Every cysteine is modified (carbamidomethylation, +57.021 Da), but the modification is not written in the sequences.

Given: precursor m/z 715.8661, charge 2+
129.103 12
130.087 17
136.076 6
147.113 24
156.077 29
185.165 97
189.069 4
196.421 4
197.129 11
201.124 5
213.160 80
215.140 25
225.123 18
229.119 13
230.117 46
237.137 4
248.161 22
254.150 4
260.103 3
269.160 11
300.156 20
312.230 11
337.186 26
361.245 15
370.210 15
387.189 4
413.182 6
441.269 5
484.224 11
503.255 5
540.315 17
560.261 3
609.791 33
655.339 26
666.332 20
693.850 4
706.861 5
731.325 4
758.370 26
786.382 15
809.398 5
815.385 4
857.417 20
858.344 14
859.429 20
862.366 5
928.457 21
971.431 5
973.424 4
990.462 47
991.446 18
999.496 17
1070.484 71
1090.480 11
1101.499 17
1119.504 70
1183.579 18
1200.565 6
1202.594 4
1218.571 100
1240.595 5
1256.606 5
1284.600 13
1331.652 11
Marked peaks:
147.113: y1
248.161: y2
361.245: y3
758.370: y6
859.429: y7
990.462: y8
1119.504: y9
560.261: y9²⁺
1218.571: y10
609.791: y10²⁺
1331.652: y11
666.332: y11²⁺
213.160: b2
312.230: b3
441.269: b4
1070.484: b9
1183.579: b10
129.103: y1-H2O
130.087: y1-NH3
973.424: y8-NH3
1101.499: y9-H2O
1200.565: y10-H2O
185.165: a2
706.861: prec-H2O²⁺
197.129: int(LT-H2O)
201.124: int(VE-CO)
215.140: int(LT)
229.119: int(VE)
136.076: immonium Y
Suggested sequence: VLVEMTPYDLTK plus a sodium ion in place of a proton (+21.982 Da), site not determined
P(correct): 0.90
Not ruled out: none
Protein's organism: Brucella abortus
Precursor neutral mass: 1429.718 Da

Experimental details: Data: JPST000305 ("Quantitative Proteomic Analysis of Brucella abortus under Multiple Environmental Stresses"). The biological source of the sample is Brucella abortus. Brucella abortus was exposed for 3 h to seven single stresses (serum, nutrient starvation, acid/heat/salt/osmotic, peroxide/nitric oxide, oxygen deficiency, iron limitation, polymyxin B) and a combined multi-stress, then compared with a control grown in tryptic soy broth. Label-free proteomics quantified the proteome changes, with two biological and two technical replicates per condition. Cleaved with trypsin. Data were collected on Q Exactive.